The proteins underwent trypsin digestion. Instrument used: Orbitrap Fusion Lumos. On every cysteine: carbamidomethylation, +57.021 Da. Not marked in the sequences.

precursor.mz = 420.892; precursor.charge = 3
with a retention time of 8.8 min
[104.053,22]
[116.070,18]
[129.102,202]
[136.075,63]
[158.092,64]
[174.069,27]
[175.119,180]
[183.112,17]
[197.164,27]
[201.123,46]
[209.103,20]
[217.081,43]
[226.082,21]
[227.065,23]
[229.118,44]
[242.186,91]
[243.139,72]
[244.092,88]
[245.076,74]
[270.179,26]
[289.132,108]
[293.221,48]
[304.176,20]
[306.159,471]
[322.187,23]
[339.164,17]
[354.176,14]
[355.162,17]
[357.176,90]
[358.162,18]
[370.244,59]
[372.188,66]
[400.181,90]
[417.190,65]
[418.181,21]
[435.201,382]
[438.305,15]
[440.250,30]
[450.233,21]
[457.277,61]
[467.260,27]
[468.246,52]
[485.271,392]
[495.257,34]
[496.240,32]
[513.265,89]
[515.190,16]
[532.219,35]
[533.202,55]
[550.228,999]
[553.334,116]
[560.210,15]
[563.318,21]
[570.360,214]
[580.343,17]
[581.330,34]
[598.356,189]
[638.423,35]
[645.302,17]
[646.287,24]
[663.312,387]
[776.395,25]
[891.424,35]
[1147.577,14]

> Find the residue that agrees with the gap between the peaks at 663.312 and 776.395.
The spacing comes out at 113.083. That corresponds to leucine or isoleucine (L/I), residue mass 113.084.

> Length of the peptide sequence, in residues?
The peptide has 10 residues.

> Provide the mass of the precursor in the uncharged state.
Multiplying (m/z − 1.00728) by 3 gives a neutral mass of 1259.654 Da.

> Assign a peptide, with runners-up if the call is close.
LKQDILDEMR
Reliability: 99%
Could also be: none

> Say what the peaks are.
175.119 -> y1 | 306.159 -> y2 | 435.201 -> y3 | 550.228 -> y4 | 663.312 -> y5 | 776.395 -> y6 | 891.424 -> y7 | 1147.577 -> y9 | 242.186 -> b2 | 370.244 -> b3 | 485.271 -> b4 | 243.139 -> b4²⁺ | 598.356 -> b5 | 158.092 -> y1-NH3 | 289.132 -> y2-NH3 | 417.190 -> y3-H2O | 532.219 -> y4-H2O | 533.202 -> y4-NH3 | 645.302 -> y5-H2O | 646.287 -> y5-NH3 | 467.260 -> b4-H2O | 468.246 -> b4-NH3 | 580.343 -> b5-H2O | 581.330 -> b5-NH3 | 457.277 -> a4 | 570.360 -> a5 | 201.123 -> int. DI-CO | 217.081 -> int. DE-CO | 227.065 -> int. DE-H2O | 229.118 -> int. DI | 244.092 -> int. QD | 245.076 -> int. DE | 357.176 -> int. QDI | 358.162 -> int. LDE | 372.188 -> int. KQD | 104.053 -> M immonium

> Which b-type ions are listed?
b2, b3, b4 and b5.

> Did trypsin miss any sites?
After K2; 1 in total.

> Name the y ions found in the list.
y1, y2, y3, y4, y5, y6, y7 and y9.

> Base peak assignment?
Assignment for m/z 550.228: y4, i.e. the last 4 residues (DEMR), charge 1+.